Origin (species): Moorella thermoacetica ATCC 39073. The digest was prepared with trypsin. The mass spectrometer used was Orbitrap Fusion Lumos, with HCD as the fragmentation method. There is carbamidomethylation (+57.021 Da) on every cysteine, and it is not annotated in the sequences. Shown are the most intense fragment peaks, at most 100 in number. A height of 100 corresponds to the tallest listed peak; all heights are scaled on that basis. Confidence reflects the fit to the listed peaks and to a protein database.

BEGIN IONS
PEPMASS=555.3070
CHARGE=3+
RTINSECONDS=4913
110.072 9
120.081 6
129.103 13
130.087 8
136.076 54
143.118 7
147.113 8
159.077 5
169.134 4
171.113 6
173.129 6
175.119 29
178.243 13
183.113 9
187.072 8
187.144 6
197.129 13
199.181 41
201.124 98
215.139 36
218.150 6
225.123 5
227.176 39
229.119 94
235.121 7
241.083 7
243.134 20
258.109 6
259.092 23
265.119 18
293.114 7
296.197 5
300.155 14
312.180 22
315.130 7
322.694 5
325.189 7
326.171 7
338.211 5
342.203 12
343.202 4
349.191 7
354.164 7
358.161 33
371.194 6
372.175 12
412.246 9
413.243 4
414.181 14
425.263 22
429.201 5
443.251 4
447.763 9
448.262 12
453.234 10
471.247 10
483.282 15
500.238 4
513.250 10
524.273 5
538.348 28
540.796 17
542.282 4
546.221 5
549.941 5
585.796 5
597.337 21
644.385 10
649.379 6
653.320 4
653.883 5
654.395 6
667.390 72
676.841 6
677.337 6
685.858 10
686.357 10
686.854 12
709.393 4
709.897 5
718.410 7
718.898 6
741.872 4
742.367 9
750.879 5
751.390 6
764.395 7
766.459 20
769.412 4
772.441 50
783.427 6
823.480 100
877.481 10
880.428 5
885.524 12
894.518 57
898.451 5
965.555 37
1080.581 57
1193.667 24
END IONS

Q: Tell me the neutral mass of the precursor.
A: The neutral mass is 1662.899 Da, from (m/z − 1.00728) × 3.

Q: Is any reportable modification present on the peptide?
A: Modifications to report: none.

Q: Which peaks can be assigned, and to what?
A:
- y_1, 175.119
- y_2, 312.180
- y_3, 425.263
- y_4, 538.348
- y_5, 667.390
- y_6, 766.459
- y_7, 823.480
- y_7 2+, 412.246
- y_8, 894.518
- y_8 2+, 447.763
- y_9, 965.555
- y_9 2+, 483.282
- y_10, 1080.581
- y_10 2+, 540.796
- y_11, 1193.667
- y_11 2+, 597.337
- y_12 2+, 653.883
- b_2, 229.119
- b_3, 358.161
- b_4, 471.247
- b_9, 898.451
- y_5-H2O, 649.379
- y_13-H2O 2+, 709.393
- b_4-H2O, 453.234
- a_2, 201.124
- a_4, 443.251
- DA-CO internal, 159.077
- DA internal, 187.072
- IL-CO internal, 199.181
- EI-CO internal, 215.139
- EI-H2O internal, 225.123
- IL internal, 227.176
- EE-H2O internal, 241.083
- EI internal, 243.134
- DAA internal, 258.109
- EE internal, 259.092
- LDA internal, 300.155
- DAAG internal, 315.130
- ILD internal, 342.203
- EEI-H2O internal, 354.164
- LDAA internal, 371.194
- EEI internal, 372.175
- ILDA internal, 413.243
- Imm-H, 110.072
- y_13-H2O 2+ M+1, 709.897

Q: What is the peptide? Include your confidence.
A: VEEILDAAGVELLHR (99%)

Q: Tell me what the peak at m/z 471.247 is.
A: The ion b_4 accounts for m/z 471.247: the first 4 residues (VEEI), charge 1+.

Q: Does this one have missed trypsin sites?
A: No.

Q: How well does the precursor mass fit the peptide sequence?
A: Theoretical m/z 555.3053; mass error +3.1 ppm.